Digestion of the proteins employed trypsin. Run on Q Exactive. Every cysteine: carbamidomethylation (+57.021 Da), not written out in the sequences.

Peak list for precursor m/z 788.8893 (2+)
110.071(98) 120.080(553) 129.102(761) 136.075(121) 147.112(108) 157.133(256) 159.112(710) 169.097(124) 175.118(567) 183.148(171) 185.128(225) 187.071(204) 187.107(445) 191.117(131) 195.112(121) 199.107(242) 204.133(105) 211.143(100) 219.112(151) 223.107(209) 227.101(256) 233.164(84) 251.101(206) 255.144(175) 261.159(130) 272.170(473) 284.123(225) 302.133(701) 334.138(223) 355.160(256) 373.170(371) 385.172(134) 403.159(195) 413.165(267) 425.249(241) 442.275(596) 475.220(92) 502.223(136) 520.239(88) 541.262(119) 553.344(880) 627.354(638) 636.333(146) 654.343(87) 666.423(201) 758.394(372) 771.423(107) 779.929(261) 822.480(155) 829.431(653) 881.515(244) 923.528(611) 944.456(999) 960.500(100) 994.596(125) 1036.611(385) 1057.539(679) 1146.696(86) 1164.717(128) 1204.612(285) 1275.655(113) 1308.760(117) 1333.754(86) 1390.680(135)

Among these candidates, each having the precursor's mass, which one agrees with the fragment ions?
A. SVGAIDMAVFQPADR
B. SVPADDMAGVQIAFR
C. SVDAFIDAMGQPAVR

Candidate C, SVDAFIDAMGQPAVR. Matched fragment ions of the b and y series: 3 for A, 3 for B and 14 for C.

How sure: very high, 99%
Annotated peaks: 175.118 -> y(1); 442.275 -> y(4); 627.354 -> y(6); 758.394 -> y(7); 829.431 -> y(8); 944.456 -> y(9); 1057.539 -> y(10); 1204.612 -> y(11); 1275.655 -> y(12); 1390.680 -> y(13); 187.107 -> b(2); 302.133 -> b(3); 373.170 -> b(4); 520.239 -> b(5); 425.249 -> y(4)-17; 169.097 -> b(2)-18; 284.123 -> b(3)-18; 355.160 -> b(4)-18; 502.223 -> b(5)-18; 159.112 -> a(2); 187.071 -> int. DA; 191.117 -> int. AF-28; 219.112 -> int. AF; 233.164 -> int. FI-28; 261.159 -> int. FI; 334.138 -> int. DAF; 120.080 -> imm F